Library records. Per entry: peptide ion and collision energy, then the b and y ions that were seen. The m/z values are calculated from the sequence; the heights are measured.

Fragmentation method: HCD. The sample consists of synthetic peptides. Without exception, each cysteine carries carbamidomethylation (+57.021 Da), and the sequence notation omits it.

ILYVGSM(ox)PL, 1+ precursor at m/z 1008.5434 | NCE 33
227.175: 0.43 "b2"
229.155: 1.00 "y2"
376.190: 0.28 "y3"
390.239: 0.50 "b3"
463.222: 0.03 "y4"
489.307: 0.06 "b4"
546.329: 0.06 "b5"
619.312: 0.12 "y6"
633.361: 0.08 "b6"
780.396: 0.09 "b7"
782.375: 0.05 "y7"

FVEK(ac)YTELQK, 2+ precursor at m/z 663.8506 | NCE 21
147.113: 0.24 "y1"
247.144: 0.55 "b2"
275.171: 0.10 "y2"
376.187: 0.14 "b3"
388.255: 0.12 "y3"
476.261: 0.03 "y7++"
517.298: 0.14 "y4"
540.782: 0.65 "y8++"
546.292: 0.25 "b4"
590.316: 0.16 "y9++"
618.346: 0.36 "y5"
709.356: 0.09 "b5"
781.409: 0.66 "y6"
810.403: 0.04 "b6"
939.446: 0.07 "b7"
951.515: 0.33 "y7"
1052.530: 0.11 "b8"
1080.557: 1.00 "y8"
1179.626: 0.04 "y9"
1180.589: 0.12 "b9"

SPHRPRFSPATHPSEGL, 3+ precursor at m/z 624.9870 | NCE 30
132.102: 0.05 "y1"
185.092: 0.05 "b2"
189.123: 0.04 "y2"
318.166: 0.02 "y3"
366.207: 0.02 "b6++"
502.251: 0.37 "y5"
567.302: 0.03 "b10++"
617.826: 0.13 "b11++"
686.355: 1.00 "b12++"
842.919: 0.02 "b15++"
844.934: 0.02 "y15++"
871.430: 0.04 "b16++"

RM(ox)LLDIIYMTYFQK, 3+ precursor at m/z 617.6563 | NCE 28
147.113: 0.07 "y1"
275.171: 0.06 "y2"
323.173: 0.05 "b5++"
379.715: 0.04 "b6++"
409.199: 0.02 "y6++"
417.228: 0.02 "b3"
422.240: 0.11 "y3"
436.257: 0.06 "b7++"
490.731: 0.06 "y7++"
517.789: 0.07 "b8++"
530.312: 0.03 "b4"
547.273: 0.01 "y8++"
585.303: 0.16 "y4"
633.833: 0.02 "b10++"
645.339: 0.52 "b5"
686.351: 0.46 "y5"
758.423: 1.00 "b6"
817.391: 0.43 "y6"
871.507: 0.62 "b7"
980.455: 0.70 "y7"
1034.570: 0.14 "b8"
1093.539: 0.07 "y8"

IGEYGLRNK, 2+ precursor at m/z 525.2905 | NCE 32
147.113: 0.12 "y1"
171.113: 0.25 "b2"
261.156: 0.03 "y2"
294.185: 0.03 "y5++"
300.155: 0.22 "b3"
375.716: 0.15 "y6++"
417.257: 0.07 "y3"
440.238: 0.08 "y7++"
468.749: 0.47 "y8++"
530.341: 0.06 "y4"
587.362: 0.48 "y5"
750.426: 0.57 "y6"
879.468: 0.22 "y7"
903.468: 0.05 "b8"
936.490: 1.00 "y8"

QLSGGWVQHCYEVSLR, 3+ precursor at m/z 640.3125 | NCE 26
175.119: 0.03 "y1"
242.150: 0.10 "b2"
329.182: 0.02 "b3"
375.235: 0.06 "y3"
474.303: 0.10 "y4"
532.253: 0.15 "y8++"
596.282: 0.11 "y9++"
603.346: 0.09 "y5"
629.304: 0.02 "b6"
645.817: 0.35 "y10++"
738.856: 0.15 "y11++"
766.409: 0.06 "y6"
767.367: 0.28 "y12++"
795.878: 0.29 "y13++"
839.394: 1.00 "y14++"
895.936: 0.09 "y15++"
926.440: 0.14 "y7"
1063.499: 0.08 "y8"
1191.557: 0.02 "y9"

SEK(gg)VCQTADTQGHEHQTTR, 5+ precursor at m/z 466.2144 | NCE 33
175.119: 0.12 "y1"
217.082: 0.40 "b2"
230.114: 0.14 "b3++"
276.167: 0.14 "y2"
279.648: 0.04 "b4++"
321.670: 0.04 "y5++"
322.490: 0.02 "y8+++"
359.663: 0.03 "b5++"
377.214: 0.24 "y3"
398.859: 0.11 "y10+++"
437.201: 0.17 "y11+++"
454.720: 0.25 "y7++"
459.220: 0.40 "b3"
460.880: 0.07 "y12+++"
483.231: 0.72 "y8++"
494.562: 0.04 "y13+++"
505.273: 0.29 "y4"
519.563: 0.05 "b13+++"
547.260: 0.20 "y9++"
558.288: 0.22 "b4"
597.784: 0.78 "y10++"
642.332: 0.48 "y5"
655.298: 1.00 "y11++"
681.801: 0.09 "b11++"
690.816: 0.51 "y12++"
718.319: 0.06 "b5"
741.340: 0.20 "y13++"
771.374: 0.42 "y6"
908.433: 0.14 "y7"
965.455: 0.20 "y8"
1093.513: 0.04 "y9"

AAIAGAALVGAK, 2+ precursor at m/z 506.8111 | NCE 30
143.081: 0.10 "b2"
147.113: 0.01 "y1"
256.166: 0.40 "b3"
275.171: 0.11 "y3"
327.203: 0.09 "b4"
374.240: 0.09 "y4"
384.224: 0.04 "b5"
435.774: 0.08 "y10++"
487.324: 0.05 "y5"
558.361: 0.11 "y6"
629.398: 0.11 "y7"
639.382: 0.01 "b8"
686.420: 0.96 "y8"
757.457: 1.00 "y9"
870.541: 0.13 "y10"

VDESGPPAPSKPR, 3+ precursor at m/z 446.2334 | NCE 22
215.103: 0.37 "b2"
272.172: 0.02 "y2"
292.679: 0.10 "y5++"
328.198: 0.01 "y6++"
344.145: 0.08 "b3"
376.724: 0.04 "y7++"
425.251: 0.32 "y8++"
431.177: 0.03 "b4"
453.761: 0.40 "y9++"
487.299: 0.01 "y4"
488.199: 0.03 "b5"
497.277: 0.62 "y10++"
561.799: 1.00 "y11++"
584.352: 0.17 "y5"
585.251: 0.03 "b6"
619.312: 0.92 "y12++"
655.389: 0.02 "y6"
752.441: 0.08 "y7"
753.341: 0.01 "b8"
849.494: 0.01 "y8"

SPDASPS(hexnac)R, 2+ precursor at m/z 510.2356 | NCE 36
175.119: 0.13 "y1"
185.092: 0.49 "b2"
300.119: 0.40 "b3"
371.156: 0.23 "b4"
458.188: 0.10 "b5"
562.283: 0.54 "y3"
649.315: 0.51 "y4"
720.352: 0.78 "y5"
835.379: 1.00 "y6"

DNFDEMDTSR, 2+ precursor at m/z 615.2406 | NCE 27
175.119: 0.10 "y1"
230.077: 0.84 "b2"
262.151: 0.07 "y2"
363.199: 0.18 "y3"
377.146: 0.11 "b3"
478.226: 0.39 "y4"
492.173: 0.06 "b4"
500.706: 0.08 "y8++"
609.266: 0.55 "y5"
621.215: 0.04 "b5"
738.309: 0.68 "y6"
853.336: 1.00 "y7"
1000.404: 0.63 "y8"